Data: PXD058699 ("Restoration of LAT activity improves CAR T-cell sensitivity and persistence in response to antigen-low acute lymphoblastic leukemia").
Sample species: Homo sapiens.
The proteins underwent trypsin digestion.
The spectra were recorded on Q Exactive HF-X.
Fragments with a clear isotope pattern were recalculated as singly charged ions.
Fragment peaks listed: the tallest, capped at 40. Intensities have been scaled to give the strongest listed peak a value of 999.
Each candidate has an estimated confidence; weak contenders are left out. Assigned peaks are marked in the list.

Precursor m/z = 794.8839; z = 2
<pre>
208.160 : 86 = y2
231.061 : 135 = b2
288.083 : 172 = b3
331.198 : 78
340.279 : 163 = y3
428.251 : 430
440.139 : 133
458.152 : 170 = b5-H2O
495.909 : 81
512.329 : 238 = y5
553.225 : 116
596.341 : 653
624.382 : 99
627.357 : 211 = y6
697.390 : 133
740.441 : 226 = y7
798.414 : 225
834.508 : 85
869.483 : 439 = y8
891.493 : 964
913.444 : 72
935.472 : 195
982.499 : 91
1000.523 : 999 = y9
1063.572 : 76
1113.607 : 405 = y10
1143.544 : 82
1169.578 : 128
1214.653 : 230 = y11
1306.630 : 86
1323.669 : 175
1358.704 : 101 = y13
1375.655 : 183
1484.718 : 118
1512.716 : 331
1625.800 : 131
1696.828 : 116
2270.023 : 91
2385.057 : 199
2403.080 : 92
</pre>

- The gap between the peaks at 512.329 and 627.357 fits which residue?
  The gap amounts to 115.028; the matching residue is aspartate (D) at residue mass 115.027.

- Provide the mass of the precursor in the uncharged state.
  Multiplying (m/z − 1.00728) by 2 gives a neutral mass of 1587.753 Da.

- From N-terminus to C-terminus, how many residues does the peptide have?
  15 amino acid residues.

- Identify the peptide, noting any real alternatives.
  DDGSTLMEIDGDK(+4.03)GK(+4.03) (near certain, 99%)

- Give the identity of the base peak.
  For m/z 1000.523, the assignment is y9: the last 9 residues (MEIDGDKGK), charge 1+.

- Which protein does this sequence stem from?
  Actin-like protein 6A (ACTL6A, O96019), residues 48 to 62.

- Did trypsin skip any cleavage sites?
  No missed sites.